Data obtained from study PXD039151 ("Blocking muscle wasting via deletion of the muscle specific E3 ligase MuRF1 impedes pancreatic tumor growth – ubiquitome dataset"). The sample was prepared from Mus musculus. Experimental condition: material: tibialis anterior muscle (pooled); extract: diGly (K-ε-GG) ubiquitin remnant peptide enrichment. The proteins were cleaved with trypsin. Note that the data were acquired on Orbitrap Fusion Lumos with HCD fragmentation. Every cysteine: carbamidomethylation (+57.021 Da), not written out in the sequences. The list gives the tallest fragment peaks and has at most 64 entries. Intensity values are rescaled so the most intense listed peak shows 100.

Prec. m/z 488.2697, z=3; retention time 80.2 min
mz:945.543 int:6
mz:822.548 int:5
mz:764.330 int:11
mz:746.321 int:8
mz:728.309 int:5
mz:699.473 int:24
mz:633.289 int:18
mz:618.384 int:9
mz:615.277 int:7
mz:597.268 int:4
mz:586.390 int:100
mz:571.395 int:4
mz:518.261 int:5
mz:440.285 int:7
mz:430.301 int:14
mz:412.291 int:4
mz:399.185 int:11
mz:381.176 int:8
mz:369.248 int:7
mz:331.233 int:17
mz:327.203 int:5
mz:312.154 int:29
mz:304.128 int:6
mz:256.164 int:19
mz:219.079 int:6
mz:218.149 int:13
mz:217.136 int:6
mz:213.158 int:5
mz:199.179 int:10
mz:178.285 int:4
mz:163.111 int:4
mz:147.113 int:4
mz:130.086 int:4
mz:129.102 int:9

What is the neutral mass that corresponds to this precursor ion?
Mass (neutral) 1461.787 Da, computed as (m/z − 1.00728) × 3.

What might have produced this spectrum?
FSSPVDMLGVVLAK, very strong

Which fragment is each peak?
ion	m/z
y1	147.113
y2	218.149
y3	331.233
y4	430.301
y6	586.390
y7	699.473
y9	945.543
b5	518.261
b6	633.289
b7	764.330
y1-H2O	129.102
y1-NH3	130.086
y4-H2O	412.291
b3-H2O	304.128
b6-H2O	615.277
b7-H2O	746.321
int. VL	213.158
int. GVV	256.164
int. PVD	312.154
int. LGVV	369.248
int. SPVD	399.185

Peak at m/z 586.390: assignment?
For m/z 586.390, the assignment is y6: the last 6 residues (GVVLAK), charge 1+.

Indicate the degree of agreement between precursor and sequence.
Expected m/z 488.2707; deviation -2.0 ppm.

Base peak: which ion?
The peak at m/z 586.390 is assigned to y6, which represents the last 6 residues (GVVLAK), charge 1+.